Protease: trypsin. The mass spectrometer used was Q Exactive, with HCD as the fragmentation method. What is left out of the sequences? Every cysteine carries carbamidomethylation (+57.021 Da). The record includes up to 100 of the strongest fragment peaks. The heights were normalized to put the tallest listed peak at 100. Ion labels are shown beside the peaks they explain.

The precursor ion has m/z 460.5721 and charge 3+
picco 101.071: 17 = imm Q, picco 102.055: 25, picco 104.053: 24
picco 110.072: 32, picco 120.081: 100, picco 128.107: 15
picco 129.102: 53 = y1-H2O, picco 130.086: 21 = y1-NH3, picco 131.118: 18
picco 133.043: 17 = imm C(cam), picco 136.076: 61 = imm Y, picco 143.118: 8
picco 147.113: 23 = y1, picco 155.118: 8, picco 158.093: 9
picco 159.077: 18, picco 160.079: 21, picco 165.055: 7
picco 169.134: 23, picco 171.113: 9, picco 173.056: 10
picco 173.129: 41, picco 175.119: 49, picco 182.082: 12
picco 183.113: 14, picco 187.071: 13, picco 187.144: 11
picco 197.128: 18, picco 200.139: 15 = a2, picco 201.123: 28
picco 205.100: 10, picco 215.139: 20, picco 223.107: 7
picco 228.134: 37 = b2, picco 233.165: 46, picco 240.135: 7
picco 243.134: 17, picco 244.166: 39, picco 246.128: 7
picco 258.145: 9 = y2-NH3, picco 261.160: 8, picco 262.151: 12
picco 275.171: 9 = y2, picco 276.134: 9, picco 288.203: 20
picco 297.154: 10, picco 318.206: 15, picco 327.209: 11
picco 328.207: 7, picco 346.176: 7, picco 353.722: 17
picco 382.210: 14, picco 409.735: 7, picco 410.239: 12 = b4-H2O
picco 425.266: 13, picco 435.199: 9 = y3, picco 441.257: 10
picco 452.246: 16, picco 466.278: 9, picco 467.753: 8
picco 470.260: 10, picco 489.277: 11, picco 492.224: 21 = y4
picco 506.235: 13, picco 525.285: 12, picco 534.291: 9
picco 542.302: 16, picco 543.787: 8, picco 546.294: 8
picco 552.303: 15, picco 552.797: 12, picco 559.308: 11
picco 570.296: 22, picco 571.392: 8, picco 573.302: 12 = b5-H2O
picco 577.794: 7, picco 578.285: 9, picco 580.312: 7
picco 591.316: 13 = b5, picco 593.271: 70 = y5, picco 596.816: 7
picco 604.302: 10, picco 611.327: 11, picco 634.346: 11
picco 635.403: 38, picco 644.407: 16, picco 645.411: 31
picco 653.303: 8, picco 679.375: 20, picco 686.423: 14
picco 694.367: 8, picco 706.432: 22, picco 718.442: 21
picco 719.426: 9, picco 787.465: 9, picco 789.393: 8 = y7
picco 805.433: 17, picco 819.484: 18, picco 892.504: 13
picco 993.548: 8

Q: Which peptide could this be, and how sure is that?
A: LNISYPVTGCQK, probability 99%

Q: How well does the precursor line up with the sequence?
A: m/z (calc) = 460.5711; error = +2.2 ppm.

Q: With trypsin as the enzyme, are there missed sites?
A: Zero.

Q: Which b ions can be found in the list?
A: b2 and b5.

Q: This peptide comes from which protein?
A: 40S ribosomal protein S6 (NEMVEDRAFT_v1g245093, A7SGC3), residues 3 to 14.